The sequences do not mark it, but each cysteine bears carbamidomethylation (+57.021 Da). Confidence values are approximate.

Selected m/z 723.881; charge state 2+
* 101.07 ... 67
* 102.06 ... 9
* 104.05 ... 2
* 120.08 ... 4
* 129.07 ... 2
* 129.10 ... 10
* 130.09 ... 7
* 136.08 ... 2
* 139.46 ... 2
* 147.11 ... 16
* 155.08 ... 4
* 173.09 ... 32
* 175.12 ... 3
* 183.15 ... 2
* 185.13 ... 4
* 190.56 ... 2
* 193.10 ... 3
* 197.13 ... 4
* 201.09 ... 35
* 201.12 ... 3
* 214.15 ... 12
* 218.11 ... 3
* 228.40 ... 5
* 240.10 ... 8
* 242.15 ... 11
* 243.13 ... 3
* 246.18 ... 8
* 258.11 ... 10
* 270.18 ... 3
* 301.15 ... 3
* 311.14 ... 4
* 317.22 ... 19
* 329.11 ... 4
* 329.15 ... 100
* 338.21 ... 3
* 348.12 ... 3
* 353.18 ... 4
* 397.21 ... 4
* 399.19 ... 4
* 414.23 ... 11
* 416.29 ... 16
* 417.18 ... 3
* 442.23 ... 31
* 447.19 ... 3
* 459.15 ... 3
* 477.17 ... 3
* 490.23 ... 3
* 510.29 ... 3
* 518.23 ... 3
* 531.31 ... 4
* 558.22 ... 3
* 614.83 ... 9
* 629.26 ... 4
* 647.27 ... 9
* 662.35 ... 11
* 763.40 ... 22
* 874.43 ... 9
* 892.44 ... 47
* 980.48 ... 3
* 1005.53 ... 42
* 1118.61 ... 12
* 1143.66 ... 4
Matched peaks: y1 = 147.11, y2 = 246.18, y3 = 317.22, y4 = 416.29, y5 = 531.31, y6 = 662.35, y7 = 763.40, y8 = 892.44, y9 = 1005.53, y10 = 1118.61, b2 = 201.09, b3 = 329.15, b4 = 442.23, y1-H2O = 129.10, y1-NH3 = 130.09, y8-H2O = 874.43, y11-H2O++ = 614.83, b3-H2O = 311.14, a2 = 173.09, a3 = 301.15, a4 = 414.23, int QL-CO = 214.15, int EQ-H2O = 240.10, int QL = 242.15, int IE = 243.13, int EQ = 258.11, int VAV = 270.18, int TMD = 348.12, int MDVA = 417.18, int ETMD = 477.17, Imm-Q = 101.07, Imm-E = 102.06, Imm-M = 104.05
Potential peptides:
#1 AEQLIETMDVAVK | 99%
Matched intensity: 85%
From protein: Zinc metalloprotease (CCNA_02914, A0A0H3CAA6)
Location: 28-40
Species: Caulobacter vibrioides
Observed mass: 1445.747 Da
Peptide ends: one end was not made by the enzyme
Residues the ladder does not order: A1-E2

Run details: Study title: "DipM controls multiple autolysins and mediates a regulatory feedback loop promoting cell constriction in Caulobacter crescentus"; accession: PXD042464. Organism(s): Caulobacter vibrioides. Experimental condition: strain: NA1000 derivative; material: cells; extract: anti-FLAG co-immunoprecipitation after formaldehyde crosslinking. The enzyme used for digestion was trypsin. Spectra were acquired by HCD fragmentation; the instrument was Q Exactive Plus.